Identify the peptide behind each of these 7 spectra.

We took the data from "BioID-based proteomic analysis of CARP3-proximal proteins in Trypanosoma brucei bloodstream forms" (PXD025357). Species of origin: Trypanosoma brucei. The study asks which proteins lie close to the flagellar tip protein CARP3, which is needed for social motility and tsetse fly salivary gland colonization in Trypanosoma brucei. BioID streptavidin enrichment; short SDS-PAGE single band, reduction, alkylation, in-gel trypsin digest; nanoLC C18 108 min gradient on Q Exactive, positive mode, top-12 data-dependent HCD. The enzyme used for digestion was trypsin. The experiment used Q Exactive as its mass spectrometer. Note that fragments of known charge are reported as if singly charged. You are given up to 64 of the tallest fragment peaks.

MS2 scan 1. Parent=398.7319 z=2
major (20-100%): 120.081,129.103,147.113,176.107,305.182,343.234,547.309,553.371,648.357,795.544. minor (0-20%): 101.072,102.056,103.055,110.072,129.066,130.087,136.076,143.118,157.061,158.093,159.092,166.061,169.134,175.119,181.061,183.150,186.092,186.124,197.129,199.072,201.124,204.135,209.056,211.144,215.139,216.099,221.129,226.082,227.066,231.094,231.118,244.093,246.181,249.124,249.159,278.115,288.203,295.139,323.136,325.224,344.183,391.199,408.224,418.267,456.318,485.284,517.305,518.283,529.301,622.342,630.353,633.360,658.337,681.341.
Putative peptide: ENPIPVK
ID confidence: 0.99
Lower-ranked matches: n/a
PTMs: none; Molecular formula: C36H61N9O11; Precursor mass error: +0.2 ppm; Stretches of unproven order: E1-N2
Labelled peaks: a_1 (102.06), y_1-18 (129.10), y_1-17 (130.09), y_1 (147.11), a_2 (216.10), b_2-18 (226.08), b_2-17 (227.07), b_2 (244.09), y_2 (246.18), b_3-18 (323.14), y_3-18 (325.22), y_3 (343.23), y_4 (456.32), y_5 (553.37)

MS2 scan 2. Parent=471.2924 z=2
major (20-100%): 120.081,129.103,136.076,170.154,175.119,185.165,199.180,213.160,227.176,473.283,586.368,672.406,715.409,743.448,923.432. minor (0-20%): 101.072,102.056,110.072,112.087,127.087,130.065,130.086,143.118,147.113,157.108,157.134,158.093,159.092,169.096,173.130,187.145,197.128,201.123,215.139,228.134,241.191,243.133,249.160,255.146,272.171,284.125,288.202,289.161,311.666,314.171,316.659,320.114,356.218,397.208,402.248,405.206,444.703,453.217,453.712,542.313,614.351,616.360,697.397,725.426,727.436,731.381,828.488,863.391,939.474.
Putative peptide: LLELALNR
ID confidence: 0.99
Lower-ranked matches: n/a
PTMs: none; Molecular formula: C42H76N12O12; Precursor mass error: -0.3 ppm; Stretches of unproven order: none
Labelled peaks: E immonium (102.06), R-17 immonium (112.09), y_1-18 (157.11), y_1-17 (158.09), y_1 (175.12), a_2 (199.18), b_2 (227.18), y_2 (289.16), internal ELA (314.17), b_3 (356.22), y_3 (402.25), y_4 (473.28), y_5 (586.37), y_6-18 (697.40), y_6 (715.41), y_7 (828.49)

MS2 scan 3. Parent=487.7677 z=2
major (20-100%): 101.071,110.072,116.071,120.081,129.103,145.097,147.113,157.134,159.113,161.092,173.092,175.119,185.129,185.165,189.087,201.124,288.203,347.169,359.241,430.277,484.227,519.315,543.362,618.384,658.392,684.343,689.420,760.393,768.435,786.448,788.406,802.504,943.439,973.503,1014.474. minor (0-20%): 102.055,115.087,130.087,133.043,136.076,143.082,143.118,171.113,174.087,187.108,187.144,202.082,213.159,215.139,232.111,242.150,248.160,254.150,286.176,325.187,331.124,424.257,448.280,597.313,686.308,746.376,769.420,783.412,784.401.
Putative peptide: TSQDLAALR
ID confidence: 0.99
Lower-ranked matches: n/a
PTMs: none; Molecular formula: C40H71N13O15; Precursor mass error: +1.6 ppm; Stretches of unproven order: T1-S2
Labelled peaks: Q immonium (101.07), a_2 (161.09), y_1 (175.12), b_2 (189.09), y_2 (288.20), internal SQD (331.12), y_3 (359.24), y_4 (430.28), y_5 (543.36), y_6 (658.39), y_7-18 (768.44), y_7-17 (769.42), y_7 (786.45)

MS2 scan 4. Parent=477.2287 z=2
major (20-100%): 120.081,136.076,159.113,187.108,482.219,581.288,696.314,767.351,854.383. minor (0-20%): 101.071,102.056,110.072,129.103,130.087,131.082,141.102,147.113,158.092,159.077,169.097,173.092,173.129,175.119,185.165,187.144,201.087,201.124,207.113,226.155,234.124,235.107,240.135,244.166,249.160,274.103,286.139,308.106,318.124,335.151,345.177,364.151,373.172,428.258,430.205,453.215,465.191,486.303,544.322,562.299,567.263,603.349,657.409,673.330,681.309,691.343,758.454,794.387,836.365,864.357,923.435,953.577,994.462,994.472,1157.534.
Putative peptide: VSADVFC[+57.0215]R
ID confidence: 0.99
Lower-ranked matches: n/a
PTMs: carbamidomethylation on C7; Molecular formula: C40H64N12O13S; Precursor mass error: -0.8 ppm; Stretches of unproven order: none
Labelled peaks: F immonium (120.08), internal SA-28 (131.08), y_1-17 (158.09), internal SA (159.08), a_2 (159.11), b_2-18 (169.10), y_1 (175.12), b_2 (187.11), b_3-18 (240.14), internal SAD (274.10), internal ADV (286.14), internal FC[+57.0215] (308.11), y_2-17 (318.12), y_2 (335.15), a_4 (345.18), b_4 (373.17), y_3-17 (465.19), y_3 (482.22), y_4 (581.29), y_5 (696.31), y_6 (767.35), y_7 (854.38)

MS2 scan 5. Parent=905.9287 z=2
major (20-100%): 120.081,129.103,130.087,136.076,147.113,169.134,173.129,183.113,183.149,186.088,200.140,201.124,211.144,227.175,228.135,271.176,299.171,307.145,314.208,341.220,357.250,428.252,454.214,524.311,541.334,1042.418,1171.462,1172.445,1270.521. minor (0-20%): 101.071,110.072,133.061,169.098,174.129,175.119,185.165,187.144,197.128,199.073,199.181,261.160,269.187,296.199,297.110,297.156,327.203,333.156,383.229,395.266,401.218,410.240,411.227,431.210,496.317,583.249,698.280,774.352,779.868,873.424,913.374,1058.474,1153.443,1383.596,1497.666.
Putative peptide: SLLNLVEENTDEFC[+57.0215]K
ID confidence: 0.99
Lower-ranked matches: n/a
PTMs: carbamidomethylation on C14; Molecular formula: C77H123N19O29S; Precursor mass error: -1.5 ppm; Stretches of unproven order: S1-L2, N9-T10
Labelled peaks: F immonium (120.08), y_1-18 (129.10), y_1-17 (130.09), y_1 (147.11), a_2 (173.13), b_2-18 (183.11), internal LL-28 (199.18), internal LN-28 (200.14), b_2 (201.12), internal LL (227.18), internal LN (228.14), b_3-18 (296.20), y_2 (307.15), b_3 (314.21), internal NLV (327.20), internal LLN (341.22), b_4-18 (410.24), b_4-17 (411.23), b_4 (428.25), y_3 (454.21), b_5-17 (524.31), b_5 (541.33), y_4 (583.25), y_5 (698.28), y_7 (913.37), y_8 (1042.42), y_9-18 (1153.44), y_9 (1171.46), y_10 (1270.52), y_11 (1383.60), y_12 (1497.67)

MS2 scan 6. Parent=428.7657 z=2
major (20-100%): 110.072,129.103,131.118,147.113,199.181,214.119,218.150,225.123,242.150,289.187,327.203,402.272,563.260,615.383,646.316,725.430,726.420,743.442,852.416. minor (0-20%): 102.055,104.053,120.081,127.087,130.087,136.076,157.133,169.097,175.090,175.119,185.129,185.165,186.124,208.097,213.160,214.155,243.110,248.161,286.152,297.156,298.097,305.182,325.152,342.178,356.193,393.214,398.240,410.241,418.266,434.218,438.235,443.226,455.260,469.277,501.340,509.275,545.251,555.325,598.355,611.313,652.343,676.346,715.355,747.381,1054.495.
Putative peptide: LQNVIAAK
ID confidence: 0.99
Lower-ranked matches: n/a
PTMs: none; Molecular formula: C38H69N11O11; Precursor mass error: -1.1 ppm; Stretches of unproven order: none
Labelled peaks: y_1-18 (129.10), y_1-17 (130.09), y_1 (147.11), internal IA-28 (157.13), internal IA (185.13), internal VI-28 (185.17), internal NV-28 (186.12), internal VI (213.16), internal NV (214.12), a_2 (214.16), y_2 (218.15), b_2-17 (225.12), b_2 (242.15), internal QN (243.11), y_3 (289.19), internal NVI (327.20), internal QNV (342.18), b_3 (356.19), internal NVIA (398.24), y_4 (402.27), b_4-17 (438.24), b_4 (455.26), y_5 (501.34), y_6-17 (598.36), y_6 (615.38), y_7-17 (726.42), y_7 (743.44)

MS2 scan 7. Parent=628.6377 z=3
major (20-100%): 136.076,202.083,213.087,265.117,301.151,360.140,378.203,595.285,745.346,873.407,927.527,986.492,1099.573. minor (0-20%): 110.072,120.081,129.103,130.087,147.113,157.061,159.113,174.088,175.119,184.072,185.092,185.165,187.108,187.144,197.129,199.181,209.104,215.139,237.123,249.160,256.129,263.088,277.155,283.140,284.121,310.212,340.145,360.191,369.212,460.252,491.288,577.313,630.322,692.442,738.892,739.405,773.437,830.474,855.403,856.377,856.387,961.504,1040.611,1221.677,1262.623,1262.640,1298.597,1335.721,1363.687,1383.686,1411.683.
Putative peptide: HAMWKPEYPTGILPDE
ID confidence: 0.90
Lower-ranked matches: n/a
PTMs: none; Molecular formula: C87H126N20O25S; Precursor mass error: -0.6 ppm; Stretches of unproven order: H1-A2, W4-G11, D15-E16
Labelled peaks: H immonium (110.07), Y immonium (136.08), b_2 (209.10), y_2 (263.09), b_3 (340.15), y_3 (360.14), y_9-18 (986.49), b_11 (1298.60), a_12 (1383.69), b_12 (1411.68)